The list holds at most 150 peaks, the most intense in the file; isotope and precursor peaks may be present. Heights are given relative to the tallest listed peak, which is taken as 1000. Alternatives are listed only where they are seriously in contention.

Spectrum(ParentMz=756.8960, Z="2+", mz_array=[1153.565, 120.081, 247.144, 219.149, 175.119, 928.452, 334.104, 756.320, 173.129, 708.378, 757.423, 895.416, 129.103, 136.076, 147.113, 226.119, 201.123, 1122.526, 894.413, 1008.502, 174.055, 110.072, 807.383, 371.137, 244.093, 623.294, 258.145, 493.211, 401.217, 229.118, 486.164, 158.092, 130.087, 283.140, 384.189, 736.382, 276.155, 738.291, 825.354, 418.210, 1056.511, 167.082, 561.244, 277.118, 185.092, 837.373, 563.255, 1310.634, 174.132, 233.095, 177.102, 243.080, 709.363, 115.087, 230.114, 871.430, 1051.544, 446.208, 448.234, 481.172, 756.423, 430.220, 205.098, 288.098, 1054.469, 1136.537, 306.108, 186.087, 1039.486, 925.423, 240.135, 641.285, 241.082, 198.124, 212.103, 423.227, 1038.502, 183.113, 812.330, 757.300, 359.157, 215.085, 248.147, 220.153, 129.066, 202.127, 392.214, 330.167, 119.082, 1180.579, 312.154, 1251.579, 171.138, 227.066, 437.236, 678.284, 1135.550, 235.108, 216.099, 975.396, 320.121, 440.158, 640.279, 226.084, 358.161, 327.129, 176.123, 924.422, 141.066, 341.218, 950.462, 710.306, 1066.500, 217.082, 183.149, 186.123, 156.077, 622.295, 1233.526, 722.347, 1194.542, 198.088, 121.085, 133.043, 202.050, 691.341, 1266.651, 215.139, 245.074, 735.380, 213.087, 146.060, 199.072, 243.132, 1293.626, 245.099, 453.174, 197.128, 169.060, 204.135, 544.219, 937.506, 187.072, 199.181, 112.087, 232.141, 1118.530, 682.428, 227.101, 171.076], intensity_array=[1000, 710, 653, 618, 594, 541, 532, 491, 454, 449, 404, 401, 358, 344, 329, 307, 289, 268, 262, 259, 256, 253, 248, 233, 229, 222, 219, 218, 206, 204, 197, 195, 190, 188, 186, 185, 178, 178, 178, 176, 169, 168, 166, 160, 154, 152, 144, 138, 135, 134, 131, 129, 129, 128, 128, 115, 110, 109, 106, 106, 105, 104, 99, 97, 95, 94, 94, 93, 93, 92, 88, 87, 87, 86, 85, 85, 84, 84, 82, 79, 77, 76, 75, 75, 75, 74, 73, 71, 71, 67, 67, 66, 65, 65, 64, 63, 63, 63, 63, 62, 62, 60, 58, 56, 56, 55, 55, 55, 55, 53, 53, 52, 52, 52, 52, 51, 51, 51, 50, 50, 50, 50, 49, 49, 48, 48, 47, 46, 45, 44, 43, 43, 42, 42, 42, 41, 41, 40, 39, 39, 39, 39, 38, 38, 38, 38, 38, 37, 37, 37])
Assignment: VFLPQGYPYSVSR - 0.99
Modified residues: none; Mass error: +0.1 ppm; Explained intensity: 27%; Bond coverage: 6 of 12; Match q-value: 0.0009; Stretches of unproven order: V1-F2, Y7-S12
What each peak is: 112.087 [imm R-NH3], 120.081 [imm F], 121.085 [imm F iso1], 136.076 [imm Y], 158.092 [y1-NH3], 175.119 [y1], 176.123 [y1 iso1], 219.149 [a2], 220.153 [a2 iso1], 247.144 [b2], 248.147 [b2 iso1], 283.140 [internal PQG], 691.341 [y6-NH3], 871.430 [y7], 928.452 [y8], 1038.502 [y9-H2O], 1039.486 [y9-NH3], 1056.511 [y9], 1135.550 [b10-NH3], 1136.537 [y10-NH3], 1153.565 [y10], 1266.651 [y11]

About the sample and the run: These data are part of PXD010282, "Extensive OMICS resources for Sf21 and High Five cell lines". The study's record names Spodoptera frugiperda and Trichoplusia ni. Sample conditions: strain: Sf21; material: cells; extract: tryptic peptides, high pH reversed-phase prefractionated; method: MaxQuant Andromeda peak list, HCD FTMS. Protein cleavage by trypsin. Multiply charged fragments may be listed at their singly charged m/z, since the data were charge-deconvoluted.